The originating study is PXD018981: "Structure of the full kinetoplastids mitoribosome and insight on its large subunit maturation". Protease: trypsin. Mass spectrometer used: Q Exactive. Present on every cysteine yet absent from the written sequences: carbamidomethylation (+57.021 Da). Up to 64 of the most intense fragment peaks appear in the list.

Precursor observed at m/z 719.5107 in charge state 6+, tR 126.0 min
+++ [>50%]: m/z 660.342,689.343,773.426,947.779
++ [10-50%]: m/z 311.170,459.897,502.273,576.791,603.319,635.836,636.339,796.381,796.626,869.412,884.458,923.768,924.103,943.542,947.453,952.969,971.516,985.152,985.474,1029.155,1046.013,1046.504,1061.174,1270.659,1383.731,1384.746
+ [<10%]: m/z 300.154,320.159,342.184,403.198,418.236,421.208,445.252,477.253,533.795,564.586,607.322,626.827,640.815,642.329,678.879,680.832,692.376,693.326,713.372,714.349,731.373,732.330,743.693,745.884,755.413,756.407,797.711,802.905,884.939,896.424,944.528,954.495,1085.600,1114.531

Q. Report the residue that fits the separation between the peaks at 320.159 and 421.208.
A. For a gap of 101.049, the match is threonine (T), with residue mass 101.048.

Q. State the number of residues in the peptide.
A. Residues: 37.

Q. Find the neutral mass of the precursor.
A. Multiplying (m/z − 1.00728) by 6 gives a neutral mass of 4311.021 Da.

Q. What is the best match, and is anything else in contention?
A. VGYTPVNPDTSPMLAYSQYHWHYNLPQGMERPHGVNR 0.99

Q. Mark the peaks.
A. 311.170 -> PVN internal | 320.159 -> b3+ | 342.184 -> PML internal | 403.198 -> b4-H2O+ | 418.236 -> y7++ | 421.208 -> b4+ | 445.252 -> y4+ | 459.897 -> y12+++ | 576.791 -> y10++ | 640.815 -> y11++ | 680.832 -> y12-NH3++ | 689.343 -> y12++ | 713.372 -> b7-H2O+ | 714.349 -> b7-NH3+ | 731.373 -> b7+ | 745.884 -> y13++ | 797.711 -> y19+++ | 802.905 -> y14++ | 869.412 -> y21+++ | 923.768 -> y22+++ | 924.103 -> y22+++ isotope | 947.453 -> y23+++ | 952.969 -> y16++ | 985.152 -> y24+++ | 1046.013 -> y17++ | 1061.174 -> y26+++ | 1114.531 -> y18++